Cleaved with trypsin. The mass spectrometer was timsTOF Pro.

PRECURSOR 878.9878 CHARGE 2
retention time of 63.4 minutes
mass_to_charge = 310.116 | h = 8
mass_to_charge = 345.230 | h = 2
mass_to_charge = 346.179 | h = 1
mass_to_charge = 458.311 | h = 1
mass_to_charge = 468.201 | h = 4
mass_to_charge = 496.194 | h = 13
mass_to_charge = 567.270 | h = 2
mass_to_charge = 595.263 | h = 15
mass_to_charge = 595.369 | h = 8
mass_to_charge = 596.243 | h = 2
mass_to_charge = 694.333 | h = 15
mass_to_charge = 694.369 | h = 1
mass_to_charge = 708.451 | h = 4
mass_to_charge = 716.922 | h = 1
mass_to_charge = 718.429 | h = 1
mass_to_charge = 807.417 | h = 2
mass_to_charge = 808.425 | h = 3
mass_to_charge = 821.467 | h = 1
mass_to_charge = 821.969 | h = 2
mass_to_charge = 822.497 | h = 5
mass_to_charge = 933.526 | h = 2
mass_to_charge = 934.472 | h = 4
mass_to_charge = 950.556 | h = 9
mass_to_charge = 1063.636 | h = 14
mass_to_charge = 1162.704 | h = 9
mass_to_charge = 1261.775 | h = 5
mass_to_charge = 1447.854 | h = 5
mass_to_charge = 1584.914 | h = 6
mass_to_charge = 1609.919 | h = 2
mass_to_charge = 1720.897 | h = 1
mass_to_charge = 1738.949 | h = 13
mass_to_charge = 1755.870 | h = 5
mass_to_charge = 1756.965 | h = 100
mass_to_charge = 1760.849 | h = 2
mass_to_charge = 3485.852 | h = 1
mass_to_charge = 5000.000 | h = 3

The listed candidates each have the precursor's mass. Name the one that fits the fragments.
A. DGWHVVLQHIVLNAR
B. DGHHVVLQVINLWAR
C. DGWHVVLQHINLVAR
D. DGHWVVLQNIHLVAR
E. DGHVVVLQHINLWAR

D, peptide DGHWVVLQNIHLVAR. Matched b and y ions by option: 11 for A, 4 for B, 13 for C, 17 for D and 4 for E.

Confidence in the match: 0.99
Annotation:
ion	m/z
b3	310.12
y3	345.23
y4	458.31
a4	468.20
b4	496.19
a5	567.27
b5	595.26
y5	595.37
b6	694.33
y6	708.45
b7	807.42
y14^2+	821.47
y14^2+ M+1	821.97
y7	822.50
y8-NH3	933.53
y8	950.56
y9	1063.64
y10	1162.70
y11	1261.78
y12	1447.85
y13	1584.91
precursor	1756.97